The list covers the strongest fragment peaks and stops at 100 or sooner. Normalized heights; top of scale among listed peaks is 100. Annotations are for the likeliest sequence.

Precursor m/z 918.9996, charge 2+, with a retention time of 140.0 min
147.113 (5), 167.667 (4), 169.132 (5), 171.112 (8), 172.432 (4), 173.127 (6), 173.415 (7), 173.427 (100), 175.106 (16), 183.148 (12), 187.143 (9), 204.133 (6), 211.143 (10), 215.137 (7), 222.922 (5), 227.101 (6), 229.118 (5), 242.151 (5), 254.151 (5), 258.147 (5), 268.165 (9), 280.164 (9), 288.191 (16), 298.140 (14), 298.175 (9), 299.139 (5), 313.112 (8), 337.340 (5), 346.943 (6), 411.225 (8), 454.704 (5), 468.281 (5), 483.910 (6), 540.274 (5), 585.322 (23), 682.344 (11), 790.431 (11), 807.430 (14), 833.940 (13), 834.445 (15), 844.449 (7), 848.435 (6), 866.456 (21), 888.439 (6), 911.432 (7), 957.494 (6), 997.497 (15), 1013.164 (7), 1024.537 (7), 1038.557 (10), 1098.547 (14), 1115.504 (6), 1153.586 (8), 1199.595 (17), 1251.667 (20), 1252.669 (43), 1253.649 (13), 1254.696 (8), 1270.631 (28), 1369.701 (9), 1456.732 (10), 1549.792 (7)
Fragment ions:
* 147.113 = y1 +K
* 204.133 = y2 +G
* 682.344 = y6
* 866.456 = y8 +AI
* 997.497 = y9 +M
* 1098.547 = y10 +T
* 1199.595 = y11 +T
* 1270.631 = y12 +A
* 1369.701 = y13 +V
* 1456.732 = y14 +S
* 833.940 = y16^2+ +PL
* 171.112 = b2 +GI
* 268.165 = b3 +P
* 468.281 = b5 +LS
* 1024.537 = b11-H2O
* 280.164 = int(PLS-H2O)
* 298.175 = int(PLS)
* 834.445 = y16^2+ iso1
Peptide matches: {"GIPLSVATTMAISDLYGK": "90%"}
Mods: none; Calculated mass: 1835.9703 Da; Explained intensity: 30%; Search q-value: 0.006

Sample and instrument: The proteins were cleaved with trypsin. Data acquired on Orbitrap Fusion.